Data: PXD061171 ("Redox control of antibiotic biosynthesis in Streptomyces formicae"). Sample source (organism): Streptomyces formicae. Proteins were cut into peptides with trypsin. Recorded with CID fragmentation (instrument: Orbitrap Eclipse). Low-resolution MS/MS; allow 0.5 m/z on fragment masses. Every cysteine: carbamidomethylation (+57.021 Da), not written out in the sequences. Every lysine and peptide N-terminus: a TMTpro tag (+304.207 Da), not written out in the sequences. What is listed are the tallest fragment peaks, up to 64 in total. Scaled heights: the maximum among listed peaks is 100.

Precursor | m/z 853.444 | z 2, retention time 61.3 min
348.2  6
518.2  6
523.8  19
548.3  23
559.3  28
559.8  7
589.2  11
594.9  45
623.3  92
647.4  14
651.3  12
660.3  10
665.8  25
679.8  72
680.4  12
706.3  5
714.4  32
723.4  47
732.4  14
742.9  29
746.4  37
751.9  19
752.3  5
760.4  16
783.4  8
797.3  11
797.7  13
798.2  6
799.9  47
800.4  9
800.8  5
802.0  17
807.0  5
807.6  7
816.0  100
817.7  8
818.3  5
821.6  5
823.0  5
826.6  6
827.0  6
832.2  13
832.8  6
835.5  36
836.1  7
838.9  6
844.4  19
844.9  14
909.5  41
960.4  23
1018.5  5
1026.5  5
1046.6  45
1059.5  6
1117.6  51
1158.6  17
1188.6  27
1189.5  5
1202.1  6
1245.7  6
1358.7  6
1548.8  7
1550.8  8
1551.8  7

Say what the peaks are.
348.2 = y(4) | 518.2 = y(6) | 589.2 = y(7) | 660.3 = y(8) | 797.3 = y(9) | 960.4 = y(10) | 1059.5 = y(11) | 1158.6 = y(12) | 548.3 = b(3) | 647.4 = b(4) | 746.4 = b(5) | 909.5 = b(6) | 1046.6 = b(7) | 523.8 = b(7)^2 | 1117.6 = b(8) | 559.3 = b(8)^2 | 1188.6 = b(9) | 594.9 = b(9)^2 | 1245.7 = b(10) | 623.3 = b(10)^2 | 1358.7 = b(11) | 679.8 = b(11)^2 | 723.4 = b(12)^2 | 751.9 = b(13)^2 | 816.0 = b(14)^2 | 1018.5 = a(7) | 844.4 = prec-H2O^2 | 1189.5 = b(9) isotope

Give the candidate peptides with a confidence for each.
GADVVYHAAGLSGQG
Confidence in the match: very strong

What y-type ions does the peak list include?
y4, y6, y7, y8, y9, y10, y11 and y12.

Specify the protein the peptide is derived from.
Nucleoside ABC transporter, periplasmic nucleoside-binding protein (KY5_5018, A0A291QET9), residues 229 to 243.

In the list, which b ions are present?
b3, b4, b5, b6, b7, b8, b9, b10, b11, b12, b13 and b14.